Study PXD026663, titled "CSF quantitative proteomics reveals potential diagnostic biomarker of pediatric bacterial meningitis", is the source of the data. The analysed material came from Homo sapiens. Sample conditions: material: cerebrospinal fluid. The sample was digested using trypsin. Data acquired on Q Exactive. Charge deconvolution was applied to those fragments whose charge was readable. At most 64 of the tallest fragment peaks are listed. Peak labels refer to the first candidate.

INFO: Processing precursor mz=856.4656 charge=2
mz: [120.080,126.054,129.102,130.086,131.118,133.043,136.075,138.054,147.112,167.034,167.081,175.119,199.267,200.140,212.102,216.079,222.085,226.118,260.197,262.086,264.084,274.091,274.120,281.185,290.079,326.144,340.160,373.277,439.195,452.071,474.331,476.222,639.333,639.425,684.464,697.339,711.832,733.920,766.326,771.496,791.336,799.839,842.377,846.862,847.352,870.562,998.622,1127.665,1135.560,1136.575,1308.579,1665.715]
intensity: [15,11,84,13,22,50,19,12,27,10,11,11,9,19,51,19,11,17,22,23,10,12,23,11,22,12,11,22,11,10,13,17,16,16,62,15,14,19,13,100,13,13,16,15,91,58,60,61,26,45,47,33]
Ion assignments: {"y1-H2O": 129.102, "y1-NH3": 130.086, "y1": 147.112, "y2": 260.197, "internal-PNQ": 340.160, "y3": 373.277, "b5-H2O": 439.195, "y4": 474.331, "y6": 684.464, "y13++": 733.920, "y7": 771.496, "y8": 870.562, "y9": 998.622, "y10": 1127.665}
Rank 1: TSGPNQEQVSPLTLLK
Posterior probability: 99%
Chemical formula: C74H126N20O26 | Calculated monoisotopic mass: 1710.9152 Da | Error: +0.8 ppm | Organism: Homo sapiens | Observed mass: 1710.917 Da